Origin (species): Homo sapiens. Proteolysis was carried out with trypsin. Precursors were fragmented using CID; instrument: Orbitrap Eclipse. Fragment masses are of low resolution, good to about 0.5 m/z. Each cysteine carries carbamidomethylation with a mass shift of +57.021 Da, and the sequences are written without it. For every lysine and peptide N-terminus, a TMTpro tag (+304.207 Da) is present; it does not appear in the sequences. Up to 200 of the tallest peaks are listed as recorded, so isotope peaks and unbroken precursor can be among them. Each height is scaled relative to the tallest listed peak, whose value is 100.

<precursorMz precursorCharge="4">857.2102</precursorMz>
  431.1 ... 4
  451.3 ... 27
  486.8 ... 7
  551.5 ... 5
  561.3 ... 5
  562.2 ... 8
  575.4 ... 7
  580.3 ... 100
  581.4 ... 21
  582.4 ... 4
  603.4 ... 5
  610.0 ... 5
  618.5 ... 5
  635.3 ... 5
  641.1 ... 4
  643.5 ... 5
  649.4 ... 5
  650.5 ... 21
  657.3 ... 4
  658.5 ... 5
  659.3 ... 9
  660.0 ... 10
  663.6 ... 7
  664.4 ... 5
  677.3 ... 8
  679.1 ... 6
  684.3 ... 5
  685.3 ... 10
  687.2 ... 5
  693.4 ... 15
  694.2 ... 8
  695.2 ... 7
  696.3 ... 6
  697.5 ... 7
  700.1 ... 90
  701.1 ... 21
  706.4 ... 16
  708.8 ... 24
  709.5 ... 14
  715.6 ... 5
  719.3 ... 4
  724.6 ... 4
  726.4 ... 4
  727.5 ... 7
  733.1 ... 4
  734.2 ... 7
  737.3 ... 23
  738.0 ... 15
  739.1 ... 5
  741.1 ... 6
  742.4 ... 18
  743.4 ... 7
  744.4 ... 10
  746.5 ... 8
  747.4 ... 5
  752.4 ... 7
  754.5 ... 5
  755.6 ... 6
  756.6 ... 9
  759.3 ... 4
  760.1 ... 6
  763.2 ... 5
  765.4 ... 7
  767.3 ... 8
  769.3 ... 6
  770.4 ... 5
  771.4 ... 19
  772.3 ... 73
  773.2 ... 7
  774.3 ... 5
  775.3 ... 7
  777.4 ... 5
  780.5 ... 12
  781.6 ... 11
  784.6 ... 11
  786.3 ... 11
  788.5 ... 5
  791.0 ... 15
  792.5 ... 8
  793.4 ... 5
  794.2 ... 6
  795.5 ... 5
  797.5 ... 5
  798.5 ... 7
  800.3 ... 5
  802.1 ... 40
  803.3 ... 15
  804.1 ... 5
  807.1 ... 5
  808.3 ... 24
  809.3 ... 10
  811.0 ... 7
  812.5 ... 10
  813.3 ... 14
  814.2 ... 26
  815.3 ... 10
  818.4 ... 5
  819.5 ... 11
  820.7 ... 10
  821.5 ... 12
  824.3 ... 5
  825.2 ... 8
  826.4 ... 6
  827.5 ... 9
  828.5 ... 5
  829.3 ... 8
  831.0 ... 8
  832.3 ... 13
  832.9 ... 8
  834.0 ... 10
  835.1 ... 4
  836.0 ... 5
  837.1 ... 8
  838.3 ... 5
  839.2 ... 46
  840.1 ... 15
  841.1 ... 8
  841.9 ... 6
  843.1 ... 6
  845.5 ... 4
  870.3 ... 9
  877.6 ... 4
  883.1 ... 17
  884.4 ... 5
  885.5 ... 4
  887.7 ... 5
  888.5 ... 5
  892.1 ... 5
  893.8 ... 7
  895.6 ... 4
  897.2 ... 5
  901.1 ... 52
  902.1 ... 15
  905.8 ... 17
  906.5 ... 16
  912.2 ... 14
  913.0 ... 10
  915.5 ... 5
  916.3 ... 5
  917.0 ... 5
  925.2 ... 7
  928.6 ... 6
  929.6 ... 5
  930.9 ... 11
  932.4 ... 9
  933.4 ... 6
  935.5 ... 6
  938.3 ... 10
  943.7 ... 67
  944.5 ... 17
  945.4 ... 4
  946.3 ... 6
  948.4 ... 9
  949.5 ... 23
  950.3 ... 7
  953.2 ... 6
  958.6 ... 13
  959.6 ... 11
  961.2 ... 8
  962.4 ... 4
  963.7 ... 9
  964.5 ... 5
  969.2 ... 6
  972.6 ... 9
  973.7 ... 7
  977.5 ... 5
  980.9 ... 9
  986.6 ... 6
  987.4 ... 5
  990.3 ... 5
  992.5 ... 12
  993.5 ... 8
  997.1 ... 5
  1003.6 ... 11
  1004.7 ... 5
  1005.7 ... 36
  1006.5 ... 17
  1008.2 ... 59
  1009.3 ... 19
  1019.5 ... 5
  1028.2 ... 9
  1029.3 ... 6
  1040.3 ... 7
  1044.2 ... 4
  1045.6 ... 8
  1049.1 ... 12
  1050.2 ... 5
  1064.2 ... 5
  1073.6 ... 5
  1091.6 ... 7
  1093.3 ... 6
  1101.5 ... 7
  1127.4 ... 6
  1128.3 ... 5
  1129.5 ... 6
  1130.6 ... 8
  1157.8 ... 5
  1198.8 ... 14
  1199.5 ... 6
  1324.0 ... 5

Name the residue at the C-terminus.
K, that is, lysine.

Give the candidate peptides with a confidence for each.
VISAALLEDTVGEVVDVNECDLSIEK
Posterior probability: 99%
Close rivals: none

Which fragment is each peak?
- y(1), 451.3
- y(2), 580.3
- y(2) M+1, 581.4
- y(3), 693.4
- y(3) M+1, 694.2
- b(5), 746.5
- b(5) M+1, 747.4
- y(4), 780.5
- b(13)²⁺, 802.1
- b(15)²⁺, 901.1
- b(16)²⁺, 958.6
- b(7), 972.6
- b(7) M+1, 973.7
- y(15)²⁺, 1005.7
- b(17)²⁺, 1008.2

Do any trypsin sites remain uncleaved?
There are none.

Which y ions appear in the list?
y1, y2, y3, y4 and y15.